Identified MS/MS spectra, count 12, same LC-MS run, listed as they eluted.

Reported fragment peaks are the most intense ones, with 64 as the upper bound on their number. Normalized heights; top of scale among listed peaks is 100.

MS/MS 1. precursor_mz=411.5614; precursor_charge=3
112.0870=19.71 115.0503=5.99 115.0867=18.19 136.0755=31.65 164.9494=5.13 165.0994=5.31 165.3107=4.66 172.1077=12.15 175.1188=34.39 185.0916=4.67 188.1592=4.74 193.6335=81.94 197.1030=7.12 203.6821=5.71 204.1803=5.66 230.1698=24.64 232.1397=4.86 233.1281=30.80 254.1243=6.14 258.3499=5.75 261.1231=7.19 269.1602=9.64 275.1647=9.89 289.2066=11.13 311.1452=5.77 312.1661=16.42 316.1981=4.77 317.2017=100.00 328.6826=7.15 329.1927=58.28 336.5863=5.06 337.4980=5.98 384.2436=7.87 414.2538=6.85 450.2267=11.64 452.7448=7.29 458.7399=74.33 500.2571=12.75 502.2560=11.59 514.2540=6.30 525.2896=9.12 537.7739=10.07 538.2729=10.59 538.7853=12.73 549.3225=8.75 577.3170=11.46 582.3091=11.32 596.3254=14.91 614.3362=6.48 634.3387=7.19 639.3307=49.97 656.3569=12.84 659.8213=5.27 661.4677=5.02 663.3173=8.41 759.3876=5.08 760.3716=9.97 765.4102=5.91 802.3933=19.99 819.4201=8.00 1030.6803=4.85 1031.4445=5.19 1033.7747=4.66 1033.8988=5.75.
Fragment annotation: b1 = 317.20, y9^2 = 458.74, y3 = 329.19, y7-NH3 = 639.33, y1 = 175.12, immonium Y = 136.08, int. PY-CO = 233.13, intact tag = 230.17, y8-NH3 = 802.39, immonium R-NH3 = 112.09, y3-NH3 = 312.17, y7 = 656.36, y9-NH3^2 = 450.23, b3 = 577.32, y6-NH3 = 582.31, a1 = 289.21, y5-NH3 = 525.29, a3 = 549.32, y8 = 819.42, b7^2 = 452.74, b4 = 634.34, int. PY = 261.12, y7^2 = 328.68, b2 = 414.25, int. GG = 115.05, y3^2 = 165.10, y2 = 232.14
Proposed sequence: [+229.1629]-SPYGGGRPGR (very strong, 99%)
Mods: a TMT 6/10/11-plex tag on the N-terminus
Explained intensity: 63%
Neutral mass: 1231.662 Da

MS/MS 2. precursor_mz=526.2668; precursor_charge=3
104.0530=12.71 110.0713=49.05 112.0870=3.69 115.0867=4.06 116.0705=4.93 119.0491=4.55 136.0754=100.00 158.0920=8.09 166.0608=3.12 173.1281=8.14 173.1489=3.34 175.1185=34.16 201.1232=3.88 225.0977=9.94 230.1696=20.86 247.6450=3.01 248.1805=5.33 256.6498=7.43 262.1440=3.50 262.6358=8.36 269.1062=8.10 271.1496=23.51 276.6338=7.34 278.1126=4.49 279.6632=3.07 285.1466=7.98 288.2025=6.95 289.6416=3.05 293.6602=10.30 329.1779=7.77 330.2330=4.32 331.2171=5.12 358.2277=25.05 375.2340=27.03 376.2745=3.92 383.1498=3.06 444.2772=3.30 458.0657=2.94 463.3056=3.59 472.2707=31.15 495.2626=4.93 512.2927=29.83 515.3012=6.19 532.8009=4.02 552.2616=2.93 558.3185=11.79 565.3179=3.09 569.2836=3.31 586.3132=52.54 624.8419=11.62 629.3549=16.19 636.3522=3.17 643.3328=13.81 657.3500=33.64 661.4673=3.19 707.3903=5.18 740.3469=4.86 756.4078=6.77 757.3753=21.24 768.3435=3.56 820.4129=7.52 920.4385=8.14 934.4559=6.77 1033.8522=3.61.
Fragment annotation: immonium Y = 136.08, b3 = 586.31, immonium H = 110.07, y1 = 175.12, b4 = 657.35, b2 = 472.27, y4 = 512.29, y3 = 375.23, b1 = 358.23, y6 = 757.38, intact tag = 230.17, a4 = 629.35, y5 = 643.33, immonium M = 104.05, a3 = 558.32, int. HS = 225.10, int. SI-CO = 173.13, y7 = 920.44, int. MH = 269.11, y1-NH3 = 158.09, b5 = 820.41, y4^2 = 256.65, y2 = 288.20, b6 = 934.46, y4-NH3 = 495.26, y6-NH3 = 740.35, int. YN = 278.11, a1 = 330.23, int. SI = 201.12, immonium R-NH3 = 112.09, b3-NH3 = 569.28, a2 = 444.28, int. NMH = 383.15, y4-H2O^2 = 247.65
Proposed sequence: [+229.1629]-QNNAYNMHSIR (very strong, 99%)
Mods: a TMT 6/10/11-plex tag on the N-terminus
Explained intensity: 78%
Neutral mass: 1575.779 Da

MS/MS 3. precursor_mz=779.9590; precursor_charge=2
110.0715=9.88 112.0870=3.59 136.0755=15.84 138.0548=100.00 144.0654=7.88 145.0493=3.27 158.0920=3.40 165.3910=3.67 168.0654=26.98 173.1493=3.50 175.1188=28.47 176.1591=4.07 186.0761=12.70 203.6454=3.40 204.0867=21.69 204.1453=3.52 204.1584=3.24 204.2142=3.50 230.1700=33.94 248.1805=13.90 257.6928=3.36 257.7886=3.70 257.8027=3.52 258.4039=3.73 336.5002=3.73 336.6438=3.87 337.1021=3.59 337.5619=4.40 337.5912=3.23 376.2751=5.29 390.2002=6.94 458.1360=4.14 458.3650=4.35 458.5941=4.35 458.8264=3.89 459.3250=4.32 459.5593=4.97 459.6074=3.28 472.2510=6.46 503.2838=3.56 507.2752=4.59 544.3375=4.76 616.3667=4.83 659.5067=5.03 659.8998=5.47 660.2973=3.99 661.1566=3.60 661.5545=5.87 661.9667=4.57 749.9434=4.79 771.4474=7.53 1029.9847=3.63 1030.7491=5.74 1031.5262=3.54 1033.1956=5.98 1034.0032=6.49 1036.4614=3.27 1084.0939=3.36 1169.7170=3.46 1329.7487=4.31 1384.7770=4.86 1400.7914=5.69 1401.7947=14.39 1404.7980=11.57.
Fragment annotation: intact tag = 230.17, y1 = 175.12, p-NH3^2 = 771.45, b1 = 390.20, y4 = 472.25, b3 = 616.37, b5^2 = 544.34, immonium R-NH3 = 112.09, b2 = 503.28, y8 = 1169.72, y1-NH3 = 158.09
Proposed sequence: [+229.1629]-C[+57.0215]LIK[+229.1629]NPAER (strong, 90%)
Mods: a TMT 6/10/11-plex tag on the N-terminus, carbamidomethylation on C1 and a TMT 6/10/11-plex tag on K4
Explained intensity: 20%
Neutral mass: 1557.903 Da

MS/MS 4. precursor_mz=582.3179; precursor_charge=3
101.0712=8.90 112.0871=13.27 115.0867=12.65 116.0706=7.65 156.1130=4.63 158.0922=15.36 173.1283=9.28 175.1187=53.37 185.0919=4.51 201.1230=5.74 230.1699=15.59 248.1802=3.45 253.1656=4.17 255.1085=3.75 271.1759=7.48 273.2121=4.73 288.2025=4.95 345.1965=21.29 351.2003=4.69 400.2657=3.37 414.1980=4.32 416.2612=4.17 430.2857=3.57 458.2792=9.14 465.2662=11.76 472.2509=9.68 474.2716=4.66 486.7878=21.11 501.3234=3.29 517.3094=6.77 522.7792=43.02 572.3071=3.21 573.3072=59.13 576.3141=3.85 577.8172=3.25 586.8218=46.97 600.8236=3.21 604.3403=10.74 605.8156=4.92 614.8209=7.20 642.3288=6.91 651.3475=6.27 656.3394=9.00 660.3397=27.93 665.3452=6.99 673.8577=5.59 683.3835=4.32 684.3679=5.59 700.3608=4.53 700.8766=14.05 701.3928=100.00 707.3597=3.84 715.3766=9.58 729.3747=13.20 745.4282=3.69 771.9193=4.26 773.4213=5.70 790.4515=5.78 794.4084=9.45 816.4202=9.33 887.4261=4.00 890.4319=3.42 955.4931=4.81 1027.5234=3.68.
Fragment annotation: y6 = 701.39, b3 = 573.31, y1 = 175.12, y10^2 = 586.82, b7^2 = 522.78, b4 = 660.34, b1 = 345.20, intact tag = 230.17, y1-NH3 = 158.09, y12^2 = 700.88, immonium R-NH3 = 112.09, b11^2 = 729.37, b6^2 = 465.27, y5 = 604.34, int. DSLR = 472.25, y7 = 816.42, int. SL-CO = 173.13, b2 = 458.28, b10-H2O^2 = 656.34, immonium Q = 101.07, y2-NH3 = 271.18, b9^2 = 614.82, b10^2 = 665.35, b4-H2O = 642.33, y4 = 517.31, int. SL = 201.12, b5 = 773.42, y6-NH3 = 684.37, y2 = 288.20, b9-H2O^2 = 605.82, y8-NH3 = 955.49, y6^2 = 351.20, int. PS = 185.09, int. PSTQ = 414.20, y6-H2O = 683.38, y3 = 416.26, p-H2O^3 = 576.31, a5 = 745.43, b7-NH3 = 1027.52, a2 = 430.29, y10-H2O^2 = 577.82
Proposed sequence: [+229.1629]-DIDSLRDPSTQLR (very strong, 99%)
Mods: a TMT 6/10/11-plex tag on the N-terminus
Explained intensity: 82%
Neutral mass: 1743.932 Da

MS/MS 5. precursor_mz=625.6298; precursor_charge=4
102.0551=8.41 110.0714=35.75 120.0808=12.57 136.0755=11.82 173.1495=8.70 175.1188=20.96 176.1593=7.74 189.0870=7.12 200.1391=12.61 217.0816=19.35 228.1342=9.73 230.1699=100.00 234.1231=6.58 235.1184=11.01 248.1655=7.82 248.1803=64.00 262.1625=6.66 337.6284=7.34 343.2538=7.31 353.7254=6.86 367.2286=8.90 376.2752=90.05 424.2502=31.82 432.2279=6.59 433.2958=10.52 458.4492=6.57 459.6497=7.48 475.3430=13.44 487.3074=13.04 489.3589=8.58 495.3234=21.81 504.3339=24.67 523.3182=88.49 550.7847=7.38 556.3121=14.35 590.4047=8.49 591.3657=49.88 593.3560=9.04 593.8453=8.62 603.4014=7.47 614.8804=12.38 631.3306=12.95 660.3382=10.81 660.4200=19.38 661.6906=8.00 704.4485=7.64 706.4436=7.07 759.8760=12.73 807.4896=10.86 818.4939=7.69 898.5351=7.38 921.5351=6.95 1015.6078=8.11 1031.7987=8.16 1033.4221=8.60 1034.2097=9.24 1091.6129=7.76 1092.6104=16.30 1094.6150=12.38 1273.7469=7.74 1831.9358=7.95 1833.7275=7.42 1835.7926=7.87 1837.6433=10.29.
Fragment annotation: intact tag = 230.17, y1 = 376.28, b3 = 523.32, y3 = 591.37, immonium H = 110.07, b2 = 424.25, y2 = 504.33, a3 = 495.32, y2-NH3 = 487.31, b8^2 = 614.88, b1 = 367.23, y5 = 818.49, y4 = 704.45, b14^2 = 898.54, int. PPPGK[+229.1629] = 706.44, b3^2 = 262.16
Proposed sequence: [+229.1629]-HGVPPPGK[+229.1629]PVASVNISQK[+229.1629] (very strong, 99%)
Mods: a TMT 6/10/11-plex tag on the N-terminus, a TMT 6/10/11-plex tag on K8 and a TMT 6/10/11-plex tag on K18
Explained intensity: 49%
Neutral mass: 2498.490 Da

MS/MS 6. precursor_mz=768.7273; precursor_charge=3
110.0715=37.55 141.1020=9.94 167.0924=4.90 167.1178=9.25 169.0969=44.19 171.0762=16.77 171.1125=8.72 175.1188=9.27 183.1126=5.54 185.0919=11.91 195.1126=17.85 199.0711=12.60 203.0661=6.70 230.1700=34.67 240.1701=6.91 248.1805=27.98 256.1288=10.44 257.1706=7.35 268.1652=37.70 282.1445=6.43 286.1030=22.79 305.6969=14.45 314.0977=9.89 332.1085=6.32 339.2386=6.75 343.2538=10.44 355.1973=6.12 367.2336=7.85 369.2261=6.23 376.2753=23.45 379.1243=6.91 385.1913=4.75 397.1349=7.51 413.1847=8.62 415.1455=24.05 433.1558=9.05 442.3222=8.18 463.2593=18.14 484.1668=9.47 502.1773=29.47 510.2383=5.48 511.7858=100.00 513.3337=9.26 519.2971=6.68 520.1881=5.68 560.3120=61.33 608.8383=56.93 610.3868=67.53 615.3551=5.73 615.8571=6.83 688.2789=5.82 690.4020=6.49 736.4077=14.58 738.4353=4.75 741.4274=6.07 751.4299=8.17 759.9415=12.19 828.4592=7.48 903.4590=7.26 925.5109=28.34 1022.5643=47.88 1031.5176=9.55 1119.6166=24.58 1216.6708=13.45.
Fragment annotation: y7^2 = 511.79, y3 = 610.39, y8^2 = 560.31, y9^2 = 608.84, y7 = 1022.56, int. PA = 169.10, int. PAV = 268.17, immonium H = 110.07, intact tag = 230.17, b5-H2O = 502.18, y6 = 925.51, y8 = 1119.62, b4-H2O = 415.15, y1 = 376.28, y6^2 = 463.26, int. PP = 195.11, y3^2 = 305.70, y9 = 1216.67, b2-H2O = 199.07, int. SP = 185.09, int. SPA = 256.13, int. PA-CO = 141.10, b3-H2O = 314.10, y2 = 513.33, int. PP-CO = 167.12, b4 = 433.16, int. AV = 171.11, int. PPSM = 413.18, int. PAVV = 367.23, y5 = 828.46, y2^2 = 257.17, int. SD = 203.07, int. PPS = 282.14, b3 = 332.11, int. SPAV = 355.20, y4 = 741.43, b7 = 688.28, b5 = 520.19, int. PPPSM = 510.24
Proposed sequence: [+42.0106]-SSDTSPAVVTTPPPPSMPHK[+229.1629] (very strong, 99%)
Mods: acetylation on the N-terminus and a TMT 6/10/11-plex tag on K20
Explained intensity: 78%
Neutral mass: 2303.160 Da

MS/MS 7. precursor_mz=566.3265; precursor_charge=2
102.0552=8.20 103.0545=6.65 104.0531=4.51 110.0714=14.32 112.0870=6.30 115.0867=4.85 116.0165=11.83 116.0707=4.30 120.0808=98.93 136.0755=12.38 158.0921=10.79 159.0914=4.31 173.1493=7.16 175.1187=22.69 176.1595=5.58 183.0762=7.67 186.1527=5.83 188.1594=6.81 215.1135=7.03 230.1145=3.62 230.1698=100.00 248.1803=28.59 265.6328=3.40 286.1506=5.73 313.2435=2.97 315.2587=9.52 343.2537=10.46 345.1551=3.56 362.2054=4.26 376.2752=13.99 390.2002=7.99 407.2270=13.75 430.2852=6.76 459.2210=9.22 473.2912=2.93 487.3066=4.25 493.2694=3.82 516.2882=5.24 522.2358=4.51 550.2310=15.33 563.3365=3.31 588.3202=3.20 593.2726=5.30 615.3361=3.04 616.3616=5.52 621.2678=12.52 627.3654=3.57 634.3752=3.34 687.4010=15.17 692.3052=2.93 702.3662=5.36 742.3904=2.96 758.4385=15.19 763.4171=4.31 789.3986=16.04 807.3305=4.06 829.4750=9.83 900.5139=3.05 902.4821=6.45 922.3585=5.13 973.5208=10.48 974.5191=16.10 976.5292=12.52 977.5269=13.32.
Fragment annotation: intact tag = 230.17, y1 = 175.12, y8 = 789.40, b5 = 758.44, b4 = 687.40, y1-NH3 = 158.09, b1 = 343.25, b6 = 829.48, a1 = 315.26, y2-NH3 = 215.11, b2 = 430.29, immonium R-NH3 = 112.09, y3-NH3 = 286.15, b3 = 616.36, y7 = 702.37, y6 = 516.29, immonium W = 159.09, int. SWA = 345.16, b7 = 900.51
Proposed sequence: [+229.1629]-LSWAAAAGR (very strong, 99%)
Mods: a TMT 6/10/11-plex tag on the N-terminus
Explained intensity: 38%
Neutral mass: 1130.638 Da

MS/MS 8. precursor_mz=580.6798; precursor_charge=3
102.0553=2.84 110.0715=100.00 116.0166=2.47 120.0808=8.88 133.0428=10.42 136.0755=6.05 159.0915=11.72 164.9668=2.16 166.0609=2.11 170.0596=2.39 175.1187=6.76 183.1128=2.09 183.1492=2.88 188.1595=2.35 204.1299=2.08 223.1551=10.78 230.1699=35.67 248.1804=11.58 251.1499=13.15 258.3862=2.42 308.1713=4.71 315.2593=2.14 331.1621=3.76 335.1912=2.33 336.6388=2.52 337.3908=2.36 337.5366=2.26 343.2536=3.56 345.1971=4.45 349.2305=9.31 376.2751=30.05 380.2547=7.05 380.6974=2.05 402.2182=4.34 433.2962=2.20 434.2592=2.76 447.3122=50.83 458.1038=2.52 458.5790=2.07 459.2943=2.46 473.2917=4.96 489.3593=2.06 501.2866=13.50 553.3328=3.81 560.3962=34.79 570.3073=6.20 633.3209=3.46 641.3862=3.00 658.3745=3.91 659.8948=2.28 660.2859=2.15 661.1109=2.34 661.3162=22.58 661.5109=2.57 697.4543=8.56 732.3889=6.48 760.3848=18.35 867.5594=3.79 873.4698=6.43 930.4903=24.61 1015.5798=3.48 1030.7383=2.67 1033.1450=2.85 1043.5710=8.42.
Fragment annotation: immonium H = 110.07, y2 = 447.31, intact tag = 230.17, y3 = 560.40, y1 = 376.28, b7 = 930.49, b4 = 661.32, b5 = 760.38, b3 = 501.29, int. LH = 251.15, int. LH-CO = 223.16, immonium C(cam) = 133.04, y4^2 = 349.23, y4 = 697.45, b8 = 1043.57, a5 = 732.39, b6 = 873.47, a3 = 473.29, int. GLH = 308.17, b1 = 345.20, b2 = 402.22, y6 = 867.56, a8 = 1015.58, a4 = 633.32
Proposed sequence: [+229.1629]-DGVC[+57.0215]VLGLHLAK[+229.1629] (very strong, 99%)
Mods: a TMT 6/10/11-plex tag on the N-terminus, carbamidomethylation on C4 and a TMT 6/10/11-plex tag on K12
Explained intensity: 75%
Neutral mass: 1739.018 Da

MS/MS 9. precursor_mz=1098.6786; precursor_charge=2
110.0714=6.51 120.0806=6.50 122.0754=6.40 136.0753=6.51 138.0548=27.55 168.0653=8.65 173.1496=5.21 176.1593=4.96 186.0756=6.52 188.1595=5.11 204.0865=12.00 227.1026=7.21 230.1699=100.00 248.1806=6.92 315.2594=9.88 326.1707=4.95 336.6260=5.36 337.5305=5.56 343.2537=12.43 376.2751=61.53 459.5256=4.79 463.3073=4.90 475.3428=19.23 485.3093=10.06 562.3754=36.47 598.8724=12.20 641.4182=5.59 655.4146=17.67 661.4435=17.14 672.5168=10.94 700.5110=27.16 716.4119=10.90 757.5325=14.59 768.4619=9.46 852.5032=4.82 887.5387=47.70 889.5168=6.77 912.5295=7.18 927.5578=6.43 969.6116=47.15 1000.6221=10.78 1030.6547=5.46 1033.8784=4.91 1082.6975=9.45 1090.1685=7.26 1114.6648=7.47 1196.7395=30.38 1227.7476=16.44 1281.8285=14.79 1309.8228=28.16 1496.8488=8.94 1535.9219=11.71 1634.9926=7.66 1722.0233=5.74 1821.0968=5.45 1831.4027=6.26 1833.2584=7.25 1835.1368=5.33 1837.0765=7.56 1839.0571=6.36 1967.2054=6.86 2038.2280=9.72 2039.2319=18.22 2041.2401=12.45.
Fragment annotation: intact tag = 230.17, y1 = 376.28, y6 = 887.54, b5 = 969.61, y3 = 562.38, b7 = 1196.74, b8 = 1309.82, b2 = 700.51, y2 = 475.34, b8^2 = 655.41, y4 = 661.44, y9 = 1227.75, a8 = 1281.83, b3 = 757.53, b1 = 343.25, b7^2 = 598.87, b10 = 1535.92, a2 = 672.52, y7 = 1000.62, a1 = 315.26, b10^2 = 768.46, b6 = 1082.70, y12 = 1496.85, b11 = 1634.99, y13-NH3 = 1837.08, y8 = 1114.66, p-NH3^2 = 1090.17, int. PE = 227.10, y13^2 = 927.56, b12 = 1722.02, b13 = 1821.10, int. PDI = 326.17, b12-H2O^2 = 852.50
Proposed sequence: [+229.1629]-LK[+229.1629]GPDINLPEVSVK[+229.1629] (very strong, 99%)
Mods: a TMT 6/10/11-plex tag on the N-terminus, a TMT 6/10/11-plex tag on K2 and a TMT 6/10/11-plex tag on K14
Explained intensity: 72%
Neutral mass: 2195.343 Da

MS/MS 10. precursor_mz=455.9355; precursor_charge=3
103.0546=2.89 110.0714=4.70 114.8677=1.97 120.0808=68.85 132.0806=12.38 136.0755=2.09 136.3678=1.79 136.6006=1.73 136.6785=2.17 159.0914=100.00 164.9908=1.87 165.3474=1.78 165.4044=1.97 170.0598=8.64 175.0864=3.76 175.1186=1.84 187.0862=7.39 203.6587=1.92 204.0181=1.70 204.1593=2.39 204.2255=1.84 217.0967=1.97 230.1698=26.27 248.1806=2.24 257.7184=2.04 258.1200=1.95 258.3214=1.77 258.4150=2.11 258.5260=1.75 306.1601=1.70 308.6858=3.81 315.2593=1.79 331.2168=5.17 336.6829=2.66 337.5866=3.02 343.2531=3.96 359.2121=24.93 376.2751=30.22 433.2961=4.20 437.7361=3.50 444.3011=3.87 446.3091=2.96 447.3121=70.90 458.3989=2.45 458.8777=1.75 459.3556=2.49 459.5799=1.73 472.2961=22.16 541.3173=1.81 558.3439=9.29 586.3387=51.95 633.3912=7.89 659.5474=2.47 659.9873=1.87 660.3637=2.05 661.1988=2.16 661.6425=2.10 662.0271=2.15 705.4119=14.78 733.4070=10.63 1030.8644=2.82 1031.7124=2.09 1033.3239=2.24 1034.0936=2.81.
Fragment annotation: immonium W = 159.09, y2 = 447.31, immonium F = 120.08, b3 = 586.34, y1 = 376.28, intact tag = 230.17, b1 = 359.21, b2 = 472.30, a4 = 705.41, b4 = 733.41, a3 = 558.34, y3 = 633.39, a1 = 331.22, a2 = 444.30, y3-NH3^2 = 308.69
Proposed sequence: [+229.1629]-ELNFWAK[+229.1629] (strong, 95%)
Mods: a TMT 6/10/11-plex tag on the N-terminus and a TMT 6/10/11-plex tag on K7
Explained intensity: 77%
Neutral mass: 1364.785 Da

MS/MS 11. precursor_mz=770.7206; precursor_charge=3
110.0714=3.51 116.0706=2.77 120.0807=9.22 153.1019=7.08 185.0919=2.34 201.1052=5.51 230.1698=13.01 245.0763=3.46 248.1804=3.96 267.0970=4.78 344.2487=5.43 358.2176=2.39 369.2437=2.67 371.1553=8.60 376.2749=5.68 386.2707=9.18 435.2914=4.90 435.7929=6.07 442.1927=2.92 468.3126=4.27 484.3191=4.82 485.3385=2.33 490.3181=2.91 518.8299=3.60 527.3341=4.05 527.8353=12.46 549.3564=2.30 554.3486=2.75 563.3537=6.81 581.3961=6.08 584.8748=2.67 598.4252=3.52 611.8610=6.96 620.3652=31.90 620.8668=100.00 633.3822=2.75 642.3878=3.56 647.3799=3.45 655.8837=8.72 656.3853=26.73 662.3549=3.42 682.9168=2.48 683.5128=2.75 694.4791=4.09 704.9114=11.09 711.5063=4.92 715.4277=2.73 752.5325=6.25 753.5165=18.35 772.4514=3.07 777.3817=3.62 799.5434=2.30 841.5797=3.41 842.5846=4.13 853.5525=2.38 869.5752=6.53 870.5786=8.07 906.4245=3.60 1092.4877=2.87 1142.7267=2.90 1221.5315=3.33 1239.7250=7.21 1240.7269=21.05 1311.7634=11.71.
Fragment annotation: intact tag = 230.17, immonium F = 120.08, y1 = 376.27, b5 = 777.38, b6 = 906.42, b4 = 662.35, b9 = 1221.53, y5 = 772.45, y2 = 490.32, b8 = 1092.49, y4 = 715.43, y4^2 = 358.22
Proposed sequence: [+229.1629]-GMMIDEADEFVAGPQNK[+229.1629] (strong, 90%)
Mods: a TMT 6/10/11-plex tag on the N-terminus and a TMT 6/10/11-plex tag on K17
Explained intensity: 11%
Neutral mass: 2309.140 Da

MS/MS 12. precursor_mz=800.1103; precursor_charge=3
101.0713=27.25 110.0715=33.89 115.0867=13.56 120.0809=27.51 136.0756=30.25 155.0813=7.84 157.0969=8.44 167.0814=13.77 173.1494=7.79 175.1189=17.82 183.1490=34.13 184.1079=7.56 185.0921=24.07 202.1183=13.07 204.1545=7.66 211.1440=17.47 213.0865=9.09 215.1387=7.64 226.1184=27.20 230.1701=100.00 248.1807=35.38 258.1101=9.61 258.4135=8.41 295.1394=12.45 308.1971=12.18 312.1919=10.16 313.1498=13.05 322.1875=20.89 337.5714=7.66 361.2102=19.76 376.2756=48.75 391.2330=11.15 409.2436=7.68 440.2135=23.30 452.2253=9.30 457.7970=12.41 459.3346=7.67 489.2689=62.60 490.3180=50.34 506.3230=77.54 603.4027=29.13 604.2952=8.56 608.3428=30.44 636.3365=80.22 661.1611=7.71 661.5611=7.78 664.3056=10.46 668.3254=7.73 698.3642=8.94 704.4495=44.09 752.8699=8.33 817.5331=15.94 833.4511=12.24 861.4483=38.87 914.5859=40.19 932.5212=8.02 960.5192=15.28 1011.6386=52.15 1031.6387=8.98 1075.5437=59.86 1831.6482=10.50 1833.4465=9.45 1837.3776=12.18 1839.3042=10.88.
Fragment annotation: intact tag = 230.17, b3 = 636.34, y7^2 = 506.32, b2 = 489.27, b7 = 1075.54, y7 = 1011.64, y2 = 490.32, y1 = 376.28, y4 = 704.45, y6 = 914.59, b5 = 861.45, int. PL-CO = 183.15, a3 = 608.34, y3 = 603.40, immonium F = 120.08, immonium Q = 101.07, int. PQ = 226.12, int. PS = 185.09, int. PQVD = 440.21, b1 = 361.21, int. PL = 211.14, y5 = 817.53, b6 = 960.52, int. PS-H2O = 167.08, int. PSQ = 313.15, int. PSQ-H2O = 295.14, y6^2 = 457.80, a5 = 833.45, int. PPL = 308.20, int. PLT = 312.19, int. DP = 213.09, int. PS-CO = 157.10, a6 = 932.52, int. PPLT = 409.24, int. LT = 215.14
Proposed sequence: [+229.1629]-MQFPQVDPSQPPLTINK[+229.1629] (very strong, 99%)
Mods: a TMT 6/10/11-plex tag on the N-terminus and a TMT 6/10/11-plex tag on K17
Explained intensity: 75%
Neutral mass: 2397.309 Da

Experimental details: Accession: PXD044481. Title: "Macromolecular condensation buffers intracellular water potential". The sample derives from Mus musculus. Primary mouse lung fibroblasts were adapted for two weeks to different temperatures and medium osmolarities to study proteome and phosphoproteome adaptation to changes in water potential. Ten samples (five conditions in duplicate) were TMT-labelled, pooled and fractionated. Experimental condition: material: primary lung fibroblasts; tmt channels: control, hypoosmotic, hyperosmotic, low temperature, high temperature (duplicates) mixed in one run. Peptides were generated by digestion with trypsin. MS2 spectra: HCD, acquired on Q Exactive.